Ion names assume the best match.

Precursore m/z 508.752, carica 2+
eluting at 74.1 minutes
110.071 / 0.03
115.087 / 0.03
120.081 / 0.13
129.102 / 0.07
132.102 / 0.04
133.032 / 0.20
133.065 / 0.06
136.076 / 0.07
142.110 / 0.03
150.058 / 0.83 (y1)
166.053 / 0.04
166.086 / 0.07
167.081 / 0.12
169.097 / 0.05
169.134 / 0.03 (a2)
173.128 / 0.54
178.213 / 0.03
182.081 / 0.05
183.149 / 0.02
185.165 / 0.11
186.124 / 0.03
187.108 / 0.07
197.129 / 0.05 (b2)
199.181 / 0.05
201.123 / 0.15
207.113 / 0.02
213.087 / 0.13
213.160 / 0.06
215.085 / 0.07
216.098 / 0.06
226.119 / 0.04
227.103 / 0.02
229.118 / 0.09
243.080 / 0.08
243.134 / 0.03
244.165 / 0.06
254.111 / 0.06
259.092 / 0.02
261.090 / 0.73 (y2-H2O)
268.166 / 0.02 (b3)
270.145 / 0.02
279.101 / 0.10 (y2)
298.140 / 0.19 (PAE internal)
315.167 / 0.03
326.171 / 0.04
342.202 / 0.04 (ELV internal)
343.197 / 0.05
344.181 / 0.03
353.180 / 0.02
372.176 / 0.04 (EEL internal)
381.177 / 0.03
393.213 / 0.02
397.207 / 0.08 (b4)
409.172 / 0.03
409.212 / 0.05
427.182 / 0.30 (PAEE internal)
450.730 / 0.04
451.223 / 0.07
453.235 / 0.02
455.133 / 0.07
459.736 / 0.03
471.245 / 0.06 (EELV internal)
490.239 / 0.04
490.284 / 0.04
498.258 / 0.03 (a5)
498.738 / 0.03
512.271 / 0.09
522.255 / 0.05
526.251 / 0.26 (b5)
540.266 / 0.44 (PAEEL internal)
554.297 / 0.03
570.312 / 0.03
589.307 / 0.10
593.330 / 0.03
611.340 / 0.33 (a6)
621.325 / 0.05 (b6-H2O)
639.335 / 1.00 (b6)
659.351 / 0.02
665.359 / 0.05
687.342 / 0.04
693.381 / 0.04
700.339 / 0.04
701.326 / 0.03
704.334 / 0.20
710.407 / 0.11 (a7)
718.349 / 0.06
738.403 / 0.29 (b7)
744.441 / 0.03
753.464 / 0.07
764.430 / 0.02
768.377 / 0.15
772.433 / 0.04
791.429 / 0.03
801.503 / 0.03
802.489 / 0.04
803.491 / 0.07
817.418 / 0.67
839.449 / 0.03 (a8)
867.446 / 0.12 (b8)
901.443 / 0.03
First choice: VPAEELVEM
Estimated probability: 99%
PTMs: none | Chemical formula: C44H73N9O16S | Explained intensity: 49% | Backbone bonds with an ion: 7 of 8 | Protein: A-kinase anchor protein 12 (AKAP12, Q02952) | Position in protein: 442-450 | Species: Homo sapiens | Order not fixed by the main ion series: V1-P2

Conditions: organism=Homo sapiens. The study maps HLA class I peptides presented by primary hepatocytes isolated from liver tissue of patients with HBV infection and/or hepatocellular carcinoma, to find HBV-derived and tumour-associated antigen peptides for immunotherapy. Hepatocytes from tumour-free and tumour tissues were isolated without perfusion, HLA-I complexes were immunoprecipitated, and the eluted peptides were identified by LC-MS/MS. Experimental condition: extract: HLA-I bound peptides (immunoprecipitation). There was no protease digestion in this experiment. How were the spectra acquired? On Orbitrap Fusion Lumos, using HCD.